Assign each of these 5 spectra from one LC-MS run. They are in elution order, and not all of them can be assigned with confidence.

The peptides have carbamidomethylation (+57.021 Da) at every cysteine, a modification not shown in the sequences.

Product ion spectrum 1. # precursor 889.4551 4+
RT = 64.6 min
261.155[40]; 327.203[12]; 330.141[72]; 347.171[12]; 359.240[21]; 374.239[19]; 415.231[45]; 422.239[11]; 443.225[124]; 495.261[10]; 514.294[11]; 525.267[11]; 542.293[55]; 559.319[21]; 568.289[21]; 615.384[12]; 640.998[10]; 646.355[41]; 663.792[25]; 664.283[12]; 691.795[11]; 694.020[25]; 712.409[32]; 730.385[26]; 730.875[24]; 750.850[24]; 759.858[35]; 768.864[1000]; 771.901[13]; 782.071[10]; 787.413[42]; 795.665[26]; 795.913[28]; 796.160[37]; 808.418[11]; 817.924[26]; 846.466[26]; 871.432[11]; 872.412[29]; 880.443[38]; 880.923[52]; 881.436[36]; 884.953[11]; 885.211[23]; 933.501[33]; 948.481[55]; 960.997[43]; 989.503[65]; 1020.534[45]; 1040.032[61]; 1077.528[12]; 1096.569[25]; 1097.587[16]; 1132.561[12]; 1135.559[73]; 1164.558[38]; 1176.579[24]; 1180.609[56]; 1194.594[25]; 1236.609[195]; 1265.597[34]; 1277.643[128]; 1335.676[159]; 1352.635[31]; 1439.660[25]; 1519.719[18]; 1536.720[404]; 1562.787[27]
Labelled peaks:
m/z 261.155: y2
m/z 374.239: y3
m/z 615.384: y5
m/z 948.481: y8
m/z 1077.528: y9
m/z 1164.558: y10
m/z 1265.597: y11
m/z 1352.635: y12
m/z 1439.660: y13
m/z 1536.720: y14
m/z 768.864: y14^2+
m/z 559.319: b9^2+
m/z 712.409: y6-H2O
m/z 1519.719: y14-NH3
m/z 759.858: y14-H2O^2+
m/z 880.443: y16-H2O^2+
m/z 880.923: y16-NH3^2+
m/z 884.953: prec-H2O^4+
m/z 885.211: prec-NH3^4+
Best hit: KQ[Deamidated]IDDLKKFKNDFRLQPSSTSESMDQLLNK
Estimated confidence: tentative, 40%
Other candidates: KQIDDLKKFKN[Deamidated]DFRLQPSSTSESMDQLLNK (speculative, 30%); KQIDDLKKFKNDFRLQ[Deamidated]PSSTSESMDQLLNK (speculative, 15%); KQIDDLKKFKNDFRLQPSSTSESMDQLLNK picked at isotope +1 (speculative, 5%)

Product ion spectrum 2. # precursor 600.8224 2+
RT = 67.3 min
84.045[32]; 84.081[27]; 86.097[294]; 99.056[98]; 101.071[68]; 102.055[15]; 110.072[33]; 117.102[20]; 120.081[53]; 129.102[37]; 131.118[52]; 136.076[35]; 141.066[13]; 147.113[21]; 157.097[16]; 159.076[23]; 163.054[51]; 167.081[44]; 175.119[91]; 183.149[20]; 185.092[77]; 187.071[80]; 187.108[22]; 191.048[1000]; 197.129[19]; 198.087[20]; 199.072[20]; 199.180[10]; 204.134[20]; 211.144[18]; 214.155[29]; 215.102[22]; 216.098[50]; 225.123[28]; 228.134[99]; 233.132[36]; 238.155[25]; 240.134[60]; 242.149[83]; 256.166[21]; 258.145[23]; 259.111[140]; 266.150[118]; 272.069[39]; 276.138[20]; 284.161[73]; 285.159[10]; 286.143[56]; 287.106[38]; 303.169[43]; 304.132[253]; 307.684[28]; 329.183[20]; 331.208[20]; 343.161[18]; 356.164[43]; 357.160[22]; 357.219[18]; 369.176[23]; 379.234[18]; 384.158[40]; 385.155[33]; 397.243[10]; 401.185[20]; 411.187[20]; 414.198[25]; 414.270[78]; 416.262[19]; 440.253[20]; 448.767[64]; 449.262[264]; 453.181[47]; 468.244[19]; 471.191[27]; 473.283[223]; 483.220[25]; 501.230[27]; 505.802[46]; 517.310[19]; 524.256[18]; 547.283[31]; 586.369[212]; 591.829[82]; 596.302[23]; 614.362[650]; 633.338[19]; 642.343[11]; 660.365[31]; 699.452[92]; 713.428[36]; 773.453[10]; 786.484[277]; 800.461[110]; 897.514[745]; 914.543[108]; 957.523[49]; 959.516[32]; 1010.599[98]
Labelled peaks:
m/z 175.119: y1
m/z 517.310: y5
m/z 614.362: y6
m/z 307.684: y6^2+
m/z 713.428: y7
m/z 357.219: y7^2+
m/z 800.461: y8
m/z 897.514: y9
m/z 449.262: y9^2+
m/z 1010.599: y10
m/z 505.802: y10^2+
m/z 191.048: b1
m/z 304.132: b2
m/z 401.185: b3
m/z 440.253: y9-H2O^2+
m/z 240.134: b2-CH4SO
m/z 163.054: a1
m/z 276.138: a2
m/z 157.097: int PS-CO
m/z 167.081: int PS-H2O
m/z 183.149: int LP-CO
m/z 185.092: int PS
m/z 187.108: int SV
m/z 197.129: int VP
m/z 211.144: int LP
m/z 266.150: int PSV-H2O
m/z 284.161: int PSV
m/z 397.243: int LPSV
m/z 86.097: imm L/I
Best hit: [Carbamyl]-M[Oxidation]LPSVPATAVR
Estimated confidence: firm, 99%
Other candidates: none found
Calculated monoisotopic mass: 1199.6332 Da

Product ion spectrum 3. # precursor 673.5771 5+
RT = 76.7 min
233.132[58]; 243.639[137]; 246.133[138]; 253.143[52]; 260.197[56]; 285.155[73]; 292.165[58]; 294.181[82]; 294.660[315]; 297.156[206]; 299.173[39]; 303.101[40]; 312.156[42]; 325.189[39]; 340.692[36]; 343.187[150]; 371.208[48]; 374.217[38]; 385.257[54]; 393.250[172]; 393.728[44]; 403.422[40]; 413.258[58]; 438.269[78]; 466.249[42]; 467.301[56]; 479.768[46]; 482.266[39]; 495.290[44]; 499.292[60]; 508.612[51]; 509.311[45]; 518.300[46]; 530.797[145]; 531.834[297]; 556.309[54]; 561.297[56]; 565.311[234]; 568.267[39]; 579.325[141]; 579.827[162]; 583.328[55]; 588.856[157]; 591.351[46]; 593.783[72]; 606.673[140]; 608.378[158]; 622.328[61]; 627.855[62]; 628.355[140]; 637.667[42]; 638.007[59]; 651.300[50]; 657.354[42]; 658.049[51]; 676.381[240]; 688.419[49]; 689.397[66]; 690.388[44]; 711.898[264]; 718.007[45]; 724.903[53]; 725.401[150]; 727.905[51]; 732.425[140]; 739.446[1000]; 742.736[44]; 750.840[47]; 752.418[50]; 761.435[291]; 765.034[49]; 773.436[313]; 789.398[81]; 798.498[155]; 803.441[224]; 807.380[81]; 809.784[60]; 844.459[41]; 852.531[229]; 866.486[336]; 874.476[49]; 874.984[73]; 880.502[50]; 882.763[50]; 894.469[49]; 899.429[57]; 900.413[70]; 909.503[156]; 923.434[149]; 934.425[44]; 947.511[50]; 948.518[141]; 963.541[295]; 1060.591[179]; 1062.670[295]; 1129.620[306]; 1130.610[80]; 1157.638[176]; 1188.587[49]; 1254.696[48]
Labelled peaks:
m/z 385.257: y3
m/z 866.486: y7
m/z 963.541: y8
m/z 482.266: y8^2+
m/z 1060.591: y9
m/z 530.797: y9^2+
m/z 1157.638: y10
m/z 579.325: y10^2+
m/z 1254.696: y11
m/z 627.855: y11^2+
m/z 676.381: y12^2+
m/z 724.903: y13^2+
m/z 773.436: y14^2+
m/z 803.441: b7
m/z 1129.620: b10
m/z 565.311: b10^2+
m/z 711.898: b13^2+
m/z 761.435: b14^2+
m/z 909.503: b17^2+
m/z 606.673: b17^3+
m/z 752.418: y6-NH3
m/z 556.309: b10-H2O^2+
m/z 292.165: int PPP
m/z 294.181: int PPV
m/z 297.156: int PQA
m/z 325.189: int VPQ
m/z 393.250: int PPVV
m/z 583.328: int PPPPPP
m/z 579.827: y10^2+ 13C
m/z 628.355: y11^2+ 13C
m/z 725.401: y13^2+ 13C
Best hit: DHRPALLPTQPPVVPQAPPPPPPPPQQQPIR picked at isotope +1
Estimated confidence: good, 90%
Other candidates: none found
Calculated monoisotopic mass: 3361.8411 Da

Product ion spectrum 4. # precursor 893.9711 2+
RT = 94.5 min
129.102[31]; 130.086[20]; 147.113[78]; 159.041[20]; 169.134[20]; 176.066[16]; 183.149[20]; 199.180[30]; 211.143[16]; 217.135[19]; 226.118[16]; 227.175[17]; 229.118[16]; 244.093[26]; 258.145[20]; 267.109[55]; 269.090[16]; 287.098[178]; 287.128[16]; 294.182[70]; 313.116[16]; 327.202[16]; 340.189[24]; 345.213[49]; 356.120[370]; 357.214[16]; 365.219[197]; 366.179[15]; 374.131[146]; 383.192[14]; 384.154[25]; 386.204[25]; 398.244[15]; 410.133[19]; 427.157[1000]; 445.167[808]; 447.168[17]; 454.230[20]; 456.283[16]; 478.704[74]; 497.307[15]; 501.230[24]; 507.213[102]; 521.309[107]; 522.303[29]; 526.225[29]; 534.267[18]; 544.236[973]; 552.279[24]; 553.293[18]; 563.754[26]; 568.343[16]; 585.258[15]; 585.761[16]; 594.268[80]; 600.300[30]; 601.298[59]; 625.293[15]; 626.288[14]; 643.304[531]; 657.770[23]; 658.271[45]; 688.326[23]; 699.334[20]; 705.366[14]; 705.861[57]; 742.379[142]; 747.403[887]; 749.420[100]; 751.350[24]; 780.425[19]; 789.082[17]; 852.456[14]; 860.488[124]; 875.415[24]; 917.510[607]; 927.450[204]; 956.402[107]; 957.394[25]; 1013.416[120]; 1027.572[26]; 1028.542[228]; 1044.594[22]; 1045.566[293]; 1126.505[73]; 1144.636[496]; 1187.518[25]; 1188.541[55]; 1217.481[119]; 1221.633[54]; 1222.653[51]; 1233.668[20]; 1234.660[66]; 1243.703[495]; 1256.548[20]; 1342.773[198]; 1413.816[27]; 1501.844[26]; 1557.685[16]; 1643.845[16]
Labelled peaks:
m/z 147.113: y1
m/z 294.182: y2
m/z 365.219: y3
m/z 521.309: y5
m/z 747.403: y7
m/z 860.488: y8
m/z 917.510: y9
m/z 1045.566: y10
m/z 1144.636: y11
m/z 1243.703: y12
m/z 1342.773: y13
m/z 1413.816: y14
m/z 159.041: b1
m/z 287.098: b2
m/z 374.131: b3
m/z 445.167: b4
m/z 544.236: b5
m/z 643.304: b6
m/z 742.379: b7
m/z 927.450: b9
m/z 129.102: y1-H2O
m/z 130.086: y1-NH3
m/z 1028.542: y10-NH3
m/z 269.090: b2-H2O
m/z 356.120: b3-H2O
m/z 427.157: b4-H2O
m/z 526.225: b5-H2O
m/z 625.293: b6-H2O
m/z 183.149: int LP-CO
m/z 211.143: int LP
m/z 258.145: int SAV
m/z 327.202: int VVQ
m/z 340.189: int LPE
m/z 357.214: int SAVV
m/z 383.192: int PEGV
m/z 386.204: int QSAV
m/z 454.230: int PEGVA
m/z 601.298: int PEGVAF
Best hit: [Carbamyl]-DQSAVVVQGLPEGVAFK
Estimated confidence: firm, 99%
Other candidates: none found
Calculated monoisotopic mass: 1785.9261 Da

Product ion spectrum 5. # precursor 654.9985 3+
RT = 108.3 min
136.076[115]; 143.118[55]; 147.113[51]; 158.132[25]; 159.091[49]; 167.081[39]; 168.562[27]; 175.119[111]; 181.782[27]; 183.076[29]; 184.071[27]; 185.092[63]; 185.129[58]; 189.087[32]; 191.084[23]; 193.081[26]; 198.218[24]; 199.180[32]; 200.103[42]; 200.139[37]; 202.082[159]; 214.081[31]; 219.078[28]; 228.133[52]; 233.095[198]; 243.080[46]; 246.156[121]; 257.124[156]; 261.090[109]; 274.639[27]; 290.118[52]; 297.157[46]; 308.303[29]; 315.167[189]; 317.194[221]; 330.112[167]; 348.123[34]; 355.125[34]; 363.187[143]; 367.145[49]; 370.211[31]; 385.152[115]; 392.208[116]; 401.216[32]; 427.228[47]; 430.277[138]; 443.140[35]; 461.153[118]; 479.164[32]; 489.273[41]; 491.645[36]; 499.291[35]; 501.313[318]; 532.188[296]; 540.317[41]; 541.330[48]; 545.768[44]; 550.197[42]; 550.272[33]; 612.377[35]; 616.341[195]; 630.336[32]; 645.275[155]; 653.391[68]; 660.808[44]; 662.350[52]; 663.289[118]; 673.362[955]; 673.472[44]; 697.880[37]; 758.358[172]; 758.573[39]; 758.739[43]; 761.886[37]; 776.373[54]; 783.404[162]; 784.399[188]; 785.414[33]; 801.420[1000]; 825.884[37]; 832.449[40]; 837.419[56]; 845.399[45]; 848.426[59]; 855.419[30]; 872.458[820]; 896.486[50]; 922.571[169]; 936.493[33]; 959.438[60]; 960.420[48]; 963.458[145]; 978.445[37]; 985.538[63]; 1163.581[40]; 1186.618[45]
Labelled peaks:
m/z 175.119: y1
m/z 246.156: y2
m/z 317.194: y3
m/z 430.277: y4
m/z 501.313: y5
m/z 616.341: y6
m/z 673.362: y7
m/z 801.420: y8
m/z 401.216: y8^2+
m/z 872.458: y9
m/z 985.538: y10
m/z 1186.618: y12
m/z 261.090: b2
m/z 348.123: b3
m/z 479.164: b4
m/z 550.197: b5
m/z 663.289: b6
m/z 776.373: b7
m/z 783.404: y8-H2O
m/z 784.399: y8-NH3
m/z 392.208: y8-H2O^2+
m/z 243.080: b2-H2O
m/z 330.112: b3-H2O
m/z 461.153: b4-H2O
m/z 532.188: b5-H2O
m/z 645.275: b6-H2O
m/z 758.358: b7-H2O
m/z 959.438: b9-H2O
m/z 960.420: b9-NH3
m/z 233.095: a2
m/z 184.071: int SN-H2O
m/z 185.129: int AL
m/z 191.084: int MS-CO
m/z 200.103: int AQ
m/z 200.139: int NL-CO
m/z 202.082: int SN
m/z 219.078: int MS
m/z 228.133: int NL
m/z 257.124: int AQG
m/z 290.118: int SMA
m/z 297.157: int LSN-H2O
m/z 315.167: int LSN
m/z 370.211: int LAQG
m/z 427.228: int NLAQ
Best hit: EMSMALLSNLAQGDALAAR picked at isotope +1
Estimated confidence: good, 90%
Other candidates: none found
Calculated monoisotopic mass: 1960.9710 Da

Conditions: The analysed material came from Homo sapiens. Sample conditions: strain: U2OS; treatment: hydroxyurea; time: 24 h; extract: His10-SUMO-2 conjugate purification (denaturing). enzyme=trypsin. Fragmentation by HCD.